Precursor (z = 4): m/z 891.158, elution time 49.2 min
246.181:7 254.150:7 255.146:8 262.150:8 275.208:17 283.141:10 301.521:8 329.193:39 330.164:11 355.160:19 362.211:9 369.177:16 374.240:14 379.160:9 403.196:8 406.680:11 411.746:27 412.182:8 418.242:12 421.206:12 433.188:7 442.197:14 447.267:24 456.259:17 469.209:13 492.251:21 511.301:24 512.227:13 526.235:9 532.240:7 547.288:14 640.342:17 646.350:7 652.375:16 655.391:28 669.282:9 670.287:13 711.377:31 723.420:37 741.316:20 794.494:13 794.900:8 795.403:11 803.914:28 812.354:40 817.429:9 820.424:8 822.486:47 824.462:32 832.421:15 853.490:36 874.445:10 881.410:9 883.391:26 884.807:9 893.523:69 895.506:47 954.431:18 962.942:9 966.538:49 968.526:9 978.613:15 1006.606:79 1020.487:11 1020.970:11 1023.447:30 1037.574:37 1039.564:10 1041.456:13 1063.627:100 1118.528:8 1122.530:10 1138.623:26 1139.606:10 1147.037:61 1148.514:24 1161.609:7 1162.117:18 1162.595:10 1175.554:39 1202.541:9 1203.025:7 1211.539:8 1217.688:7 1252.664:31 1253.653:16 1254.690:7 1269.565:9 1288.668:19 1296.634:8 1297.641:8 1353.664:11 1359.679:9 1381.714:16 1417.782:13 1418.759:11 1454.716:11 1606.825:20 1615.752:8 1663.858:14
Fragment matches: [(254.150, "int. PGV"), (329.193, "y3"), (369.177, "int. PGVD"), (406.680, "b9++"), (418.242, "y8-H2O++"), (433.188, "b10-H2O++"), (442.197, "b10++"), (512.227, "b12-H2O++"), (532.240, "int. PGVDY"), (655.391, "y6"), (670.287, "b7"), (741.316, "b8"), (812.354, "b9"), (853.490, "y8"), (881.410, "y15++"), (883.391, "b10"), (954.431, "b11"), (962.942, "y16++"), (1023.447, "b12-H2O"), (1039.564, "y9"), (1041.456, "b12"), (1122.530, "b13-H2O"), (1147.037, "y20++"), (1202.541, "y21-H2O++"), (1203.025, "y21-NH3++"), (1211.539, "y21++"), (1269.565, "b14"), (1296.634, "y11"), (1297.641, "y11 13C"), (1353.664, "y12"), (1454.716, "y13")]
Assignment: STHAGSEAAAASVEPGVDYFC(cam)TGPC(cam)WPTPTKPGR
Chance of being right: 90%
Modifications: carbamidomethylation on C21 and carbamidomethylation on C25
Explained intensity: 28%
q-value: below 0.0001
Measured neutral mass: 3560.603 Da
Order not shown by the fragments: S1-E7, P15-D18, F20-C21, P24-C25, P27-T28, P29-K31, P32-R34
Another precursor seems to contribute: RIGEPVAVALGPGAENTAAALAEHGAVK, charge 3, m/z 890.49; its peaks: y2 246.181, y4 374.240, b4 456.259, y6 640.342, b6 652.375, y7 711.377, b8 822.486, y8 824.462, b9 893.523, y10 966.538, b10 1006.606, y11 1037.574, b11 1063.627, y12 1138.623, b13 1217.688, y13 1252.664, b15 1417.782, y17 1606.825

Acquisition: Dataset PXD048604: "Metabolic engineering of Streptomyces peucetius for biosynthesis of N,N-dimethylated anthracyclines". The specimen is from Streptomyces peucetius subsp. caesius. Protein digestion was performed with trypsin. Acquisition details: instrument Q Exactive HF, fragmentation HCD.